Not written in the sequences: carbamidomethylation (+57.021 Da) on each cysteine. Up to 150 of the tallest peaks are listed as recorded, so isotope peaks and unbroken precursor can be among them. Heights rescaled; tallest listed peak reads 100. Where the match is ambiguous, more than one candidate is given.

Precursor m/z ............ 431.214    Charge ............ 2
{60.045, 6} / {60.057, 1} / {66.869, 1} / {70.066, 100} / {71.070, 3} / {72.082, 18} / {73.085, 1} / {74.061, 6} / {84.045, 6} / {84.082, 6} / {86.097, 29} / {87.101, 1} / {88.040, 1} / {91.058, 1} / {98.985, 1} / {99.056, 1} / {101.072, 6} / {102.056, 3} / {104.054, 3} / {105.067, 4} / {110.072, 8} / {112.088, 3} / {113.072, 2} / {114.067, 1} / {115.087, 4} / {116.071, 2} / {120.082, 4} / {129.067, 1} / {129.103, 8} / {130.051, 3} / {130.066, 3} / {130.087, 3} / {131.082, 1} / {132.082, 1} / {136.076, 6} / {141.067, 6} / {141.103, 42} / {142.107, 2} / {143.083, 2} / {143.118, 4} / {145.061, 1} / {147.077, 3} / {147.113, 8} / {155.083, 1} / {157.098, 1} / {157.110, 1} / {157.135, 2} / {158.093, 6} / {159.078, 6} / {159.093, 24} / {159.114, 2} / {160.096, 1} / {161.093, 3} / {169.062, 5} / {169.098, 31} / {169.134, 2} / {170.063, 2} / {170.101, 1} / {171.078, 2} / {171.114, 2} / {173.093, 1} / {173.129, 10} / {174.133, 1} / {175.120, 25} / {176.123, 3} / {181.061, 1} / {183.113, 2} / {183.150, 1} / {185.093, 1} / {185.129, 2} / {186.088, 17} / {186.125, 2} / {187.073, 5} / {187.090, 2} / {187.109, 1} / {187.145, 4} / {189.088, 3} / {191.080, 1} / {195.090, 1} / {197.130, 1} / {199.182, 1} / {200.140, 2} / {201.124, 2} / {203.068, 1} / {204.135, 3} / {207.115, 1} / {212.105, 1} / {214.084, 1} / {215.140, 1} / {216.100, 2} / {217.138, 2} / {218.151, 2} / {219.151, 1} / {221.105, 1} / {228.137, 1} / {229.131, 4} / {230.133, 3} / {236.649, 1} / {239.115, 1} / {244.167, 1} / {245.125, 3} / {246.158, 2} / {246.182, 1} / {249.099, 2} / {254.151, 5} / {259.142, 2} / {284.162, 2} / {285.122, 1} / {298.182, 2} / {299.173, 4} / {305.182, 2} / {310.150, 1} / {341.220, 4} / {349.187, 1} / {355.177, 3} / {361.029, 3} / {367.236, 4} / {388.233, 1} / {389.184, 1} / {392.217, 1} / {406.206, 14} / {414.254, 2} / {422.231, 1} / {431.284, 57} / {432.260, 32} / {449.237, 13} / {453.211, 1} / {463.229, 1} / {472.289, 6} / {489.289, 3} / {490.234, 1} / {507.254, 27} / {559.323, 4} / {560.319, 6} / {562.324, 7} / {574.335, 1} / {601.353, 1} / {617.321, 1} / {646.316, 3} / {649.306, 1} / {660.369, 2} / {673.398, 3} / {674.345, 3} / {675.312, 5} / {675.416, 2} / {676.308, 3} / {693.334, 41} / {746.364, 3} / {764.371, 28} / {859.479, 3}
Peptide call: PAWTGSSR
Match confidence: 99%
Mods: none
Formula: C37H56N12O12
Matched intensity: 46%
Taxon: Streptomyces rimosus
Measured neutral mass: 860.413 Da
Peak identities:
| m/z | ion |
|---|---|
| 70.066 | Imm-P |
| 141.103 | a2 |
| 693.334 | y6 |
| 169.098 | b2 |
| 764.371 | y7 |
| 507.254 | y5 |
| 175.120 | y1 |
| 159.093 | Imm-W |
| 406.206 | y4 |
| 141.067 | internal-TG-H2O |
| 60.045 | Imm-S |
| 159.078 | internal-TG |
| 158.093 | y1-NH3 |
| 74.061 | Imm-T |
| 112.088 | Imm-R-NH3 |
| 355.177 | b3 |
| 746.364 | y7-H2O |
| 245.125 | y2-NH3 |
| 71.070 | Imm-P M+1 |
| 176.123 | y1 M+1 |
| 142.107 | a2 M+1 |
| 131.082 | internal-TG-CO |
| 349.187 | y3 |
| 160.096 | Imm-W M+1 |
| 389.184 | y4-NH3 |
| 157.110 | y1-H2O |
| 170.101 | b2 M+1 |
| 145.061 | internal-GS |

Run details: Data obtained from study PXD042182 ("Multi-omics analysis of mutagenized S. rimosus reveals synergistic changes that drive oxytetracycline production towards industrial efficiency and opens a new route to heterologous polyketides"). The sample was obtained from Streptomyces rimosus subsp. rimosus. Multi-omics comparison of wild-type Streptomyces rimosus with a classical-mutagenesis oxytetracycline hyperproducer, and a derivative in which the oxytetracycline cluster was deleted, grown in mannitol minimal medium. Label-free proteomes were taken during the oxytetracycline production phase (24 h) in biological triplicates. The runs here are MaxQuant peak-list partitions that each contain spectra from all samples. The peptides come from proteins digested with trypsin. Instrument for these spectra: Q Exactive HF. The software merged each recognised isotope cluster into one peak at charge 1.